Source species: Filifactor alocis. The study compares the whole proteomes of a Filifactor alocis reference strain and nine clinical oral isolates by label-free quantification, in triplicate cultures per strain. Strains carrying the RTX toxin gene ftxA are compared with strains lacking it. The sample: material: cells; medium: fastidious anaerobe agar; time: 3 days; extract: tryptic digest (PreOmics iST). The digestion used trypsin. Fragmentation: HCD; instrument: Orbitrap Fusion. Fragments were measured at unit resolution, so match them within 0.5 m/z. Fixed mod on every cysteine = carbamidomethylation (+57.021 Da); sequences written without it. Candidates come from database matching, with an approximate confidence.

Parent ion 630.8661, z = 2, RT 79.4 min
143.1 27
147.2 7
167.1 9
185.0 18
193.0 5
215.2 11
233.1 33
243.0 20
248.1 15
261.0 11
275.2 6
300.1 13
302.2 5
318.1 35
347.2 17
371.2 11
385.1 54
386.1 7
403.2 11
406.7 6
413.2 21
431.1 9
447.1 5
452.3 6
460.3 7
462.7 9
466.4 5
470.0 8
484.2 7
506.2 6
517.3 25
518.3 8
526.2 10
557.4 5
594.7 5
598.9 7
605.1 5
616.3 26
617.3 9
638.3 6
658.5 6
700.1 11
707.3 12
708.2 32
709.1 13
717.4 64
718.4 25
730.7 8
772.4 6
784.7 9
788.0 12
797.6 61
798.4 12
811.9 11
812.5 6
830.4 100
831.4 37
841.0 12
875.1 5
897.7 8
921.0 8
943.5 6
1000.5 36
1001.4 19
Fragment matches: {"y(1)": 147.2, "a(2)": 233.1, "b(2)-18": 243.0, "y(2)": 248.1, "b(2)": 261.0, "b(3)-18": 300.1, "b(3)": 318.1, "y(3)": 347.2, "a(4)": 403.2, "y(8)-18(2+)": 406.7, "b(4)-18": 413.2, "b(4)": 431.1, "y(4)": 460.3, "y(5)": 517.3, "y(5) 13C": 518.3, "b(5)-18": 526.2, "y(11)-18(2+)": 557.4, "y(6)": 616.3, "y(6) 13C": 617.3, "y(7)": 717.4, "y(7) 13C": 718.4, "y(8)-18": 812.5, "y(8)": 830.4, "y(8) 13C": 831.4, "y(9)": 943.5, "y(10)": 1000.5, "y(10) 13C": 1001.4}
Interpretation: EMGILTVGIVTK [99%]
Mods: none | Calculated mass: 1259.7159 Da | Error: +1.4 ppm | Share of listed intensity explained: 56% | Organism: Filifactor alocis